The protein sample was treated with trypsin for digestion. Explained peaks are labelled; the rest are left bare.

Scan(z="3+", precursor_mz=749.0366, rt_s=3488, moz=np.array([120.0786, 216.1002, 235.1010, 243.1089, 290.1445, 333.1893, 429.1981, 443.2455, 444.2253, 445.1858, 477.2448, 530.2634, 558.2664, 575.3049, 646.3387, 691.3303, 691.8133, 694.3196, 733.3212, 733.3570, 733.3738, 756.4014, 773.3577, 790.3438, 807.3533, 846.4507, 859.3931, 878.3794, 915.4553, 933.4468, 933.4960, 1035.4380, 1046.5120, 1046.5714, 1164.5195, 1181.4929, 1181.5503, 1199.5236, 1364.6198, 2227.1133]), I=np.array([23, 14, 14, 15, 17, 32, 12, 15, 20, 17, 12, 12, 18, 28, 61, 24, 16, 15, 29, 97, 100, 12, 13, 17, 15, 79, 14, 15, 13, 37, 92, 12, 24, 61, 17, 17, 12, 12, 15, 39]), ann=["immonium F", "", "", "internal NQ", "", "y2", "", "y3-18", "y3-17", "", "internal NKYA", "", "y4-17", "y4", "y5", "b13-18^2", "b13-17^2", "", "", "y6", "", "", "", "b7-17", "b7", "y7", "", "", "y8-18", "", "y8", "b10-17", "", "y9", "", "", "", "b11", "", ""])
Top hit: ESNNKYAASSFLSLSANQWK, 90%
Modified residues: none
Elemental formula: C99H149N27O33
Calculated mass: 2244.0811 Da
Precursor mass error: +3.1 ppm
Explained intensity: 60%
Cleavages seen: 8 of 19
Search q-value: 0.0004
Neutral mass: 2244.088 Da